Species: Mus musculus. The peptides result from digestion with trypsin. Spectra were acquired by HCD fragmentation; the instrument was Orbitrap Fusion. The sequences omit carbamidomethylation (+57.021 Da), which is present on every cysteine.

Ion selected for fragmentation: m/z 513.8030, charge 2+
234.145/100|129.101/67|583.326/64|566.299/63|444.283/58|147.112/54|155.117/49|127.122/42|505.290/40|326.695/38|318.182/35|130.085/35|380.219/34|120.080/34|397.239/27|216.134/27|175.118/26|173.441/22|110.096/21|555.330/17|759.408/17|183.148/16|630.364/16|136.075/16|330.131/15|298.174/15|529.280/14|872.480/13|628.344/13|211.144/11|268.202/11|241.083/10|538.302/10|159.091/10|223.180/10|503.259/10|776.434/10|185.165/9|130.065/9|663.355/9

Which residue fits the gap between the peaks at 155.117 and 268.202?
Taking the difference yields 113.085, in agreement with leucine or isoleucine (L/I), residue mass 113.084.

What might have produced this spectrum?
(+26.02)-KLEWPLSK
Est. probability: 0.90

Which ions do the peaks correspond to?
y2: 234.145
y1-H2O: 129.101
b4: 583.326
b4-NH3: 566.299
y4: 444.283
y1: 147.112
b1: 155.117
a1: 127.122
precursor-NH3++: 505.290
y1-NH3: 130.085
b3-NH3: 380.219
b3: 397.239
y2-H2O: 216.134
a4: 555.330
y6: 759.408
internal-PL-CO: 183.148
y5: 630.364
internal-PLS: 298.174
y7: 872.480
internal-PL: 211.144
b2: 268.202
imm. W: 159.091
b6-NH3: 776.434
b5-NH3: 663.355

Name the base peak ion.
At m/z 234.145: y2, corresponding to the last 2 residues (SK), charge 1+.

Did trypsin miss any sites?
1 altogether: after K1.

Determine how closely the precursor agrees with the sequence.
By calculation the m/z is 513.8028, which means an error of +0.5 ppm.

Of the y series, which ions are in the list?
y1, y2, y4, y5, y6 and y7.